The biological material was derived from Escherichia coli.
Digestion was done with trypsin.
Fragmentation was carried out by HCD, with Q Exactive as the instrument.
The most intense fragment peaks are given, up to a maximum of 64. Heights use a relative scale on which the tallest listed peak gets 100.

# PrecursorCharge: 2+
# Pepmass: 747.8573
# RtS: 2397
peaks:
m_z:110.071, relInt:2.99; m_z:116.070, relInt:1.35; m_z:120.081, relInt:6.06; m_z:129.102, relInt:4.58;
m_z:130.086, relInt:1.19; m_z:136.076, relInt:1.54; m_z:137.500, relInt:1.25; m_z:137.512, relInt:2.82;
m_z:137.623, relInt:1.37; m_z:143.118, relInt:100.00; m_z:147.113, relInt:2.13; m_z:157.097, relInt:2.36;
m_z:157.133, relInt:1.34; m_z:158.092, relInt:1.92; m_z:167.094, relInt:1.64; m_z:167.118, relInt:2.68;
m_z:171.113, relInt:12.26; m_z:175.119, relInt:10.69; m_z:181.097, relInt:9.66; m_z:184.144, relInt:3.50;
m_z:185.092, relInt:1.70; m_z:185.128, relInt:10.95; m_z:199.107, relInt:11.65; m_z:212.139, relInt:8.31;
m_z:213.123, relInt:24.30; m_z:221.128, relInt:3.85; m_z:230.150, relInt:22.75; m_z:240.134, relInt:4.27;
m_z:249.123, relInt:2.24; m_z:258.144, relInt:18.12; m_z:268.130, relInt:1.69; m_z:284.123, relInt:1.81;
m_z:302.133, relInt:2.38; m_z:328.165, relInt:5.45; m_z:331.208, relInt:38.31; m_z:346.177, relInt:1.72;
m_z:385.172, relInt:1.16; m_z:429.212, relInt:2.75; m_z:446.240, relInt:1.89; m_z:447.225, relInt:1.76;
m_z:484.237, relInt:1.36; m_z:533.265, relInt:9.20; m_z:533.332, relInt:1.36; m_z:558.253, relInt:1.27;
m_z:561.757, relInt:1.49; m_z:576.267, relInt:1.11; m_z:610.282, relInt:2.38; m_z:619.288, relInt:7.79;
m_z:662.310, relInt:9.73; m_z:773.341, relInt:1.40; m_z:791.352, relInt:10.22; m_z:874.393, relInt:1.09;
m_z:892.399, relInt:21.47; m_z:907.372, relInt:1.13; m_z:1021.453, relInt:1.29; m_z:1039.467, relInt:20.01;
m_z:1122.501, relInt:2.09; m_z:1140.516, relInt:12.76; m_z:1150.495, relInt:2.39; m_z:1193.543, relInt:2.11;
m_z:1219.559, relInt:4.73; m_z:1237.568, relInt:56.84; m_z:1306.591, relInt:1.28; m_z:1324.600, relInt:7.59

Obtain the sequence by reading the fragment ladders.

Precursor at m/z 747.8573 and 2+, hence neutral mass 1493.700 Da.

y ions, from the C-terminus, starting at water plus a proton (19.018):
y1 175.119: +156.101 = R
y(n) 331.208: +156.089 = a gap that may be R, or G + V (this step gives no order)
y(n) 446.240: +115.032 = D
y(n) 533.265: +87.025 = S
y(n) 662.310: +129.045 = E
y(n) 791.352: +129.042 = E
y(n) 892.399: +101.047 = T
y(n) 1039.467: +147.068 = F
y(n) 1140.516: +101.049 = T
y(n) 1237.568: +97.052 = P
y(n) 1324.600: +87.032 = S
Between the last y ion and the whole peptide (MH+): 170.11 = L/I with the terminal +57.02

Beginning at a proton (1.007), read the b ions from the N-terminus:
b1 171.113: +170.106 = L/I with the terminal +57.02
b2 258.144: +87.031 = S

The steps fix [+57.0215]-LSPTFTEESD[gap 156.089]R, where a mass stands for residues that they leave open. Leu and Ile weigh the same, so both are written L.

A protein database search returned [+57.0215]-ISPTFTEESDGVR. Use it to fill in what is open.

156.089 = GV (calculated 156.090)
Total: 1493.700 Da calculated, 1493.700 Da from the precursor.

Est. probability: 85%
What each peak is: y1 175.119, y3 331.208, y4 446.240, y5 533.265, y6 662.310, y7 791.352, y8 892.399, y9 1039.467, y10 1140.516, y11 1237.568, y11++ 619.288, y12 1324.600, b1 171.113, b2 258.144, y1-NH3 158.092, y4-NH3 429.212, y7-H2O 773.341, y8-H2O 874.393, y9-H2O 1021.453, y10-H2O 1122.501, y10-H2O++ 561.757, y11-H2O 1219.559, y11-H2O++ 610.282, y12-H2O 1306.591, b2-H2O 240.134, a1 143.118, a2 230.150, int GV-CO 129.102, int GV 157.097, int PT-H2O 181.097, int SP 185.092, int PT 199.107, int TF-CO 221.128, int TF 249.123, int PTF-H2O 328.165, int PTF 346.177, int PTFT 447.225, int PTFTE 576.267, imm(F) 120.081